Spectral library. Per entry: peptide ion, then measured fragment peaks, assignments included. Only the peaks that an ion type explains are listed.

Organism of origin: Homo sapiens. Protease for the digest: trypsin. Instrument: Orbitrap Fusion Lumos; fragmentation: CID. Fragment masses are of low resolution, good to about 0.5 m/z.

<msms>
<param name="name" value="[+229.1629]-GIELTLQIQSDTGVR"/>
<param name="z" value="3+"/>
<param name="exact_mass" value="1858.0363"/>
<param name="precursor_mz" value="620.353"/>
<mz_array>331.3 381.8 428.9 432.3 438.3 492.9 502.4 547.4 548.5 549.4 558.9 634.4 635.3 642.5 657.0 714.5 725.5 743.5 744.4 762.4 763.5 765.1 784.5 793.5 843.1 856.6 875.5 984.7 1003.6 1097.7</mz_array>
<intensity_array>8 6 31 12 17 40 11 18 4 100 8 49 4 11 32 6 13 31 16 69 7 22 17 7 38 23 29 44 14 8</intensity_array>
<annotation>"y3" "y7²⁺" "b6²⁺" "y4" "y8²⁺" "b7²⁺" "y9²⁺" "y5" "y5 M+1" "b8²⁺" "y10²⁺" "y6" "y6 M+1" "b4" "b10²⁺" "b11²⁺" "b5-H2O" "b5" "b5 M+1" "y7" "y7 M+1" "b12²⁺" "b13-H2O²⁺" "b13²⁺" "b14²⁺" "b6" "y8" "b7" "y9" "b8"</annotation>
</msms>
Match probability: 99%